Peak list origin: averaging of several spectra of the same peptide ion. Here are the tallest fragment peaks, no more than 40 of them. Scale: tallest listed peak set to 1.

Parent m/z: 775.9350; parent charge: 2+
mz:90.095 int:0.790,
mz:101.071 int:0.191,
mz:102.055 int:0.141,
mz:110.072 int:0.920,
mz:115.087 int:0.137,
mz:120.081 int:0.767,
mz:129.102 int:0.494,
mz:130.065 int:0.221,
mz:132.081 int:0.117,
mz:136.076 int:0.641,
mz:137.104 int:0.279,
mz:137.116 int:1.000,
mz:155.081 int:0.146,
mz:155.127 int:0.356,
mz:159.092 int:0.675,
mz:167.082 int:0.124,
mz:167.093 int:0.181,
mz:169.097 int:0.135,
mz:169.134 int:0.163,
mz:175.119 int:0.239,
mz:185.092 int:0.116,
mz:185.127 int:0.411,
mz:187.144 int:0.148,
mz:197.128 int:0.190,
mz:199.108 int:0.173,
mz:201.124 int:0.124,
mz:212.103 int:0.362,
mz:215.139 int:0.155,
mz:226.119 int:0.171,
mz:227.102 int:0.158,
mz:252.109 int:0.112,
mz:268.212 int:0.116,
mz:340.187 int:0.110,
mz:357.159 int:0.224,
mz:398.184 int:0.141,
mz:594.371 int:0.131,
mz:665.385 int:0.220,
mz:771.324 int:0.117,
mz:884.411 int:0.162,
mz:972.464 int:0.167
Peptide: AAIDAGAAGAISGSAIVK(+8) (prob. 0.60)
Explained peaks:
y1	155.127
y1-H2O	137.116
a2	115.087

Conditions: Biological source: Escherichia coli. These are HCD spectra.